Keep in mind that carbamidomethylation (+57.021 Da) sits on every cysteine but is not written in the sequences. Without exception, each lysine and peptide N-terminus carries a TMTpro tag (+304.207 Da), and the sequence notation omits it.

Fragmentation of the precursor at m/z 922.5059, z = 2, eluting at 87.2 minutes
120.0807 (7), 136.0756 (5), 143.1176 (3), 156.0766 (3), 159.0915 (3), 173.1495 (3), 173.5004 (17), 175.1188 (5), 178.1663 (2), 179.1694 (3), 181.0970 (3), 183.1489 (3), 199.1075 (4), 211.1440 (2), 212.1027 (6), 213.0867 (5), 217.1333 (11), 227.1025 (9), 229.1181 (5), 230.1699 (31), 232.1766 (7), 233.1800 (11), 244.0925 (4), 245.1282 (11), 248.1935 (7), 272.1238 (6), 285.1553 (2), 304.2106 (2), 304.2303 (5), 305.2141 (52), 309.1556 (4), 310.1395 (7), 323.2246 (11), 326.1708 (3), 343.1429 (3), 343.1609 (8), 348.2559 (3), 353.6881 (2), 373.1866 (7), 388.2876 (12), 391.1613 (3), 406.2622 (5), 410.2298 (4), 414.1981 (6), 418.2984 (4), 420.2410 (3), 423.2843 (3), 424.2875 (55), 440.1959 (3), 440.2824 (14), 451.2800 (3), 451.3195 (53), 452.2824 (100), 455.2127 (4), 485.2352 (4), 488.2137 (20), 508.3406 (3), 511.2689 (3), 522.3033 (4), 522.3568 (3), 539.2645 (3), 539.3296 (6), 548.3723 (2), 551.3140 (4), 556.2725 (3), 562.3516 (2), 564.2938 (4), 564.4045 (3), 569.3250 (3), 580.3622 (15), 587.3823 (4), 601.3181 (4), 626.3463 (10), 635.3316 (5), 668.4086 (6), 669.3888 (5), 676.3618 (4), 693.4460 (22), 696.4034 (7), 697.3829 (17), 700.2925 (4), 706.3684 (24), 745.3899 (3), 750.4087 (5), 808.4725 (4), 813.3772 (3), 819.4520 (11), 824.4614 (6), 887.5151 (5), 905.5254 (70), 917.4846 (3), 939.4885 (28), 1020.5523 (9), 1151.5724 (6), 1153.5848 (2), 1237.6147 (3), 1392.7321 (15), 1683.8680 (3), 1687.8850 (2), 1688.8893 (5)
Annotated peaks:
- 451.3195: y1
- 580.3622: y2
- 693.4460: y3
- 808.4725: y4
- 905.5254: y5
- 1020.5523: y6
- 1392.7321: y9
- 452.2824: b1
- 696.4034: b3
- 824.4614: b4
- 939.4885: b5
- 1151.5724: b7
- 562.3516: y2-H2O
- 887.5151: y5-H2O
- 424.2875: a1
- 668.4086: a3
- 213.0867: internal DP
- 217.1333: internal PF-CO
- 229.1181: internal DL
- 244.0925: internal QD
- 245.1282: internal PF
- 326.1708: internal PDL
- 373.1866: internal PFQ
- 391.1613: internal FQD
- 455.2127: internal PDLE
- 488.2137: internal PFQD
- 700.2925: internal PFQDPD
- 120.0807: immonium F
- 305.2141: cleaved tag
Ranking: {"FPFQDPDLEK": "99%"}
Calculated monoisotopic mass: 1843.0013 Da
Error: -2.2 ppm
Matched intensity: 58%
Bonds covered: 8 of 9
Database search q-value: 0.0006
From protein: Exocyst complex component 6 (Exoc6, O54923)
Organism: Rattus norvegicus
Residues the ladder does not order: P2-F3

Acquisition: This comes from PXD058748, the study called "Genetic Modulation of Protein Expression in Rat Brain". Sample: Rattus norvegicus. Experimental condition: material: whole brain. Enzyme used for proteolysis: trypsin. The measurements used Orbitrap Fusion as the mass spectrometer and HCD for fragmentation.